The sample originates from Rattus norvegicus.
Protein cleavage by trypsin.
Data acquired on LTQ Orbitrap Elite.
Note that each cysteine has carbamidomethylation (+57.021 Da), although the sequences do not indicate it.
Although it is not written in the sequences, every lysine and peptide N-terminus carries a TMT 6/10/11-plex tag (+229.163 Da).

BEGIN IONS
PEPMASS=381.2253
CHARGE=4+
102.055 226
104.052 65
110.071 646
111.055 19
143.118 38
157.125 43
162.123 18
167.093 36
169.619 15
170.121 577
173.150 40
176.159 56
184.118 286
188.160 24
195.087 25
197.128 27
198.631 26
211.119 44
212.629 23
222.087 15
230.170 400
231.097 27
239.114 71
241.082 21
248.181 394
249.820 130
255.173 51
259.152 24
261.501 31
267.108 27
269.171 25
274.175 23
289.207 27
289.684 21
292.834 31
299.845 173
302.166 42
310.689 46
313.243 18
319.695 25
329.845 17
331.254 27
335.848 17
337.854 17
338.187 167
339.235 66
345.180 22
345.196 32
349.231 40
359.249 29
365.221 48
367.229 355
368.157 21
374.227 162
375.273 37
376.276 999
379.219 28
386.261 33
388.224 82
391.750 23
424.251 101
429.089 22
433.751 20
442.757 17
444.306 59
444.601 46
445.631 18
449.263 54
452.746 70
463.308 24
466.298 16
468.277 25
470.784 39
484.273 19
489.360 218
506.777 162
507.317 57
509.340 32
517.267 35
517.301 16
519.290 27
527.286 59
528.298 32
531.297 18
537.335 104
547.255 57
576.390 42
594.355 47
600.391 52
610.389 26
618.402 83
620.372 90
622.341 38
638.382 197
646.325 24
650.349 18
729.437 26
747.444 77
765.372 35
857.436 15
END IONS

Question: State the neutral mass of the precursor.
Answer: The expression (m/z − 1.00728) × 4 evaluates to 1520.872 Da.

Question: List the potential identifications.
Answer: HGLTHEELK
ID confidence: 0.99
Next best: nothing close

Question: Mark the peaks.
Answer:
102.055 → E immonium
110.071 → H immonium
184.118 → b1 2+
211.119 → int. TH-CO
212.629 → b2 2+
230.170 → intact tag
239.114 → int. TH
259.152 → b5 3+
267.108 → int. HE
269.171 → b3 2+
302.166 → b6 3+
310.689 → b4-H2O 2+
319.695 → b4 2+
339.235 → a1
345.180 → b7 3+
359.249 → y1-NH3
365.221 → y4-H2O 2+
367.229 → b1
368.157 → int. THE
374.227 → y4 2+
376.276 → y1
379.219 → b5-H2O 2+
388.224 → b5 2+
424.251 → b2
433.751 → y5-H2O 2+
442.757 → y5 2+
452.746 → b6 2+
484.273 → y6-H2O 2+
489.360 → y2
509.340 → a3
517.267 → b7 2+
537.335 → b3
600.391 → y3-H2O
610.389 → a4
618.402 → y3
620.372 → b4-H2O
638.382 → b4
729.437 → y4-H2O
747.444 → y4

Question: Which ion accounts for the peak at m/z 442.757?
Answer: m/z 442.757, ion y5 2+, the last 5 residues (HEELK), charge 2+.